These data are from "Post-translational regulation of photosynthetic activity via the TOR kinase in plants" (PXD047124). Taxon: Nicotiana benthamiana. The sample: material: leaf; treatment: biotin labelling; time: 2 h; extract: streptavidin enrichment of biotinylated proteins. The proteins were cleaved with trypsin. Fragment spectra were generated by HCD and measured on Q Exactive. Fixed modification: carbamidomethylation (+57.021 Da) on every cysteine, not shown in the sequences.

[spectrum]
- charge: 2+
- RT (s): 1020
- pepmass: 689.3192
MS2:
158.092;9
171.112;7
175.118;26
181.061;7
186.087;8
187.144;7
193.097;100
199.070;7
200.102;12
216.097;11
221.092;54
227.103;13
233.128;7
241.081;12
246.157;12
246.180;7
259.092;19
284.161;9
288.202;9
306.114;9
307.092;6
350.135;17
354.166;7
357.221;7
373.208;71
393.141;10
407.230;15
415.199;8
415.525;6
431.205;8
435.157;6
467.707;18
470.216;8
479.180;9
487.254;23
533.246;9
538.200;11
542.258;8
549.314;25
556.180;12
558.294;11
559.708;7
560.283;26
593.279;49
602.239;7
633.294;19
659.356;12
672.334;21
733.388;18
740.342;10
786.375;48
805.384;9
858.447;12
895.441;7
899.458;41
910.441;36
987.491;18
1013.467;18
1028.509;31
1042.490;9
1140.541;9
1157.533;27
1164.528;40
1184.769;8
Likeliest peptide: GYEELNNANPEK
Reliability: confident, 99%
PTMs: none; Elemental formula: C58H88N16O23; Precursor mass error: +2.2 ppm; Explained intensity: 46%; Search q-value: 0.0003
Fragment ions: int. NA-CO at 158.092; int. NA at 186.087; a2 at 193.097; b2 at 221.092; int. PE at 227.103; int. EE-H2O at 241.081; int. EE at 259.092; b3 at 350.135; y3 at 373.208; y4-NH3 at 470.216; b4 at 479.180; y4 at 487.254; y5 at 558.294; y6 at 672.334; y7 at 786.375; y8 at 899.458; y9 at 1028.509; y10 at 1157.533